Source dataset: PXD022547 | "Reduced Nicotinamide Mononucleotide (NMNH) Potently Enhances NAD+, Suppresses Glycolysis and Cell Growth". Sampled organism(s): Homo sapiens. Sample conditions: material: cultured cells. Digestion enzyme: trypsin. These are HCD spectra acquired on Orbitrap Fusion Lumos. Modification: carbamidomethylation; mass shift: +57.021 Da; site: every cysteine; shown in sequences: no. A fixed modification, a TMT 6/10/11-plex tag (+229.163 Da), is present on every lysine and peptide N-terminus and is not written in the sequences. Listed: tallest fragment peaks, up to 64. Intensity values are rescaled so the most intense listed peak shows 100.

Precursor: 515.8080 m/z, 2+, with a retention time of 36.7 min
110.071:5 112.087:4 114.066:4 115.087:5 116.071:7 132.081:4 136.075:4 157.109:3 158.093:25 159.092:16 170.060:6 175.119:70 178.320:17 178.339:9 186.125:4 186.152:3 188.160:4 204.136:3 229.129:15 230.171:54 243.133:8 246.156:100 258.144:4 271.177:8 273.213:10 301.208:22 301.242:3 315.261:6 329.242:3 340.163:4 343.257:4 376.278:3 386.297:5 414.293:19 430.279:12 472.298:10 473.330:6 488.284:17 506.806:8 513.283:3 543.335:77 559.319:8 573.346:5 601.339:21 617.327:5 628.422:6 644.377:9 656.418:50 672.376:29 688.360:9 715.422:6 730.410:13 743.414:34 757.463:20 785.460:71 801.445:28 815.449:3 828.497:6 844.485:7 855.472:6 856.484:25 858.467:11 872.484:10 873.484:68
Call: ALELEAR, good
Theoretical neutral mass: 1029.6021 Da
Matched intensity: 58%
Cleavages seen: 6 of 6
Identified fragments: 175.119 is y1, 246.156 is y2, 488.284 is y4, 617.327 is y5, 730.410 is y6, 301.208 is b1, 414.293 is b2, 543.335 is b3, 656.418 is b4, 785.460 is b5, 157.109 is y1-18, 158.093 is y1-17, 229.129 is y2-17, 273.213 is a1, 386.297 is a2, 628.422 is a4, 757.463 is a5, 506.806 is prec-18^2, 243.133 is internal LE, 112.087 is immonium R-17, 230.171 is intact tag